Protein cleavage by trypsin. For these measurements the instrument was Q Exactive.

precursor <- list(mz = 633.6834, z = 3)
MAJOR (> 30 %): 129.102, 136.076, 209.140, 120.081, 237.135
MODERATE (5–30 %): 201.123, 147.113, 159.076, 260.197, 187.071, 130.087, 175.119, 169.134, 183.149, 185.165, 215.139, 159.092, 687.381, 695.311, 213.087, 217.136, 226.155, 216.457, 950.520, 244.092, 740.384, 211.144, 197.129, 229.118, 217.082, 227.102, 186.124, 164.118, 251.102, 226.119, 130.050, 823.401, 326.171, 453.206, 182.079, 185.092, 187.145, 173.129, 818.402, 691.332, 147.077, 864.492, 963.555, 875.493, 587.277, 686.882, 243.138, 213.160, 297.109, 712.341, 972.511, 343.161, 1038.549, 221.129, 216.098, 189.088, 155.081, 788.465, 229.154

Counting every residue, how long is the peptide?
Peptide length = 17 residues.

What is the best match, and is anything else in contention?
HVTDQGGKIVNEFTLIK (prob. 0.99)

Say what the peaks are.
129.10 y1-H2O
209.14 a2
120.08 F immonium
237.14 b2
147.11 y1
260.20 y2
130.09 y1-NH3
695.31 b7
823.40 b8
453.21 b4
187.15 y3^2+
864.49 y7
963.56 y8
343.16 int(VNE)
229.15 y4-NH3^2+

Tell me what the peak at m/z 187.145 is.
m/z 187.145 is identified as y3^2+, representing the last 3 residues (LIK), charge 2+.

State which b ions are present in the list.
b2, b4, b7 and b8.